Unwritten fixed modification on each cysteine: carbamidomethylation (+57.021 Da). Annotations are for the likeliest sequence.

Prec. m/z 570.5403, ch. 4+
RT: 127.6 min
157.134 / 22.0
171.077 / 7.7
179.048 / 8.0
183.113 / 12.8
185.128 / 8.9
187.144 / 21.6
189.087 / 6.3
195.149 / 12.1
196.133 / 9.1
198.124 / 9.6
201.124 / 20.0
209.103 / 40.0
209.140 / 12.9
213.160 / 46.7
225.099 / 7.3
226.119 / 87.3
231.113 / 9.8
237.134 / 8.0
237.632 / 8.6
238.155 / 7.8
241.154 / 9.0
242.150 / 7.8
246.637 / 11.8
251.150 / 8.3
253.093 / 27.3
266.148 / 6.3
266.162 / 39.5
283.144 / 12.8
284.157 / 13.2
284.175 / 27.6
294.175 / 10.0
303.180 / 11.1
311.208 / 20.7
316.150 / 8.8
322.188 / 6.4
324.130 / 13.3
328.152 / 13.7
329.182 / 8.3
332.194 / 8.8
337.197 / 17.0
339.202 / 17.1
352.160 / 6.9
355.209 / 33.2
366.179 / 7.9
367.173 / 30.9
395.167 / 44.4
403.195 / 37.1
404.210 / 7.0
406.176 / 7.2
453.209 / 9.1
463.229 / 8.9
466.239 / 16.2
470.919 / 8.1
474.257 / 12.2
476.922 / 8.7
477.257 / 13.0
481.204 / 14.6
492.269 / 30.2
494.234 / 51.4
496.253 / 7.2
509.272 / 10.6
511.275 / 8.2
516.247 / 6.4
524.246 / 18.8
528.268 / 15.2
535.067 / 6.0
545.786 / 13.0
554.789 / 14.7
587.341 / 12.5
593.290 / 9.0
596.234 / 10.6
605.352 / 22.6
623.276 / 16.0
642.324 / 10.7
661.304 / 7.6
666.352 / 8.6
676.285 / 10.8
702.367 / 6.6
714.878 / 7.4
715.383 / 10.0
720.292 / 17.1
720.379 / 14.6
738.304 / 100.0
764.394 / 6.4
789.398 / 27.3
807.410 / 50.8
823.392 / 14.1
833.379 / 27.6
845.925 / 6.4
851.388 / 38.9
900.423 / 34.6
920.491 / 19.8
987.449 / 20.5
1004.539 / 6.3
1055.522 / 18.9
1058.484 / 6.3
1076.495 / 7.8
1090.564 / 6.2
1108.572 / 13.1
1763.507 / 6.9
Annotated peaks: no assignments
First choice: unknown

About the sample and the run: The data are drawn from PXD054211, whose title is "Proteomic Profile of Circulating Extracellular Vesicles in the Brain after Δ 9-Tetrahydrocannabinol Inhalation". Sample species: Rattus norvegicus. Proteolytic enzyme: trypsin. Acquired on Q Exactive HF-X.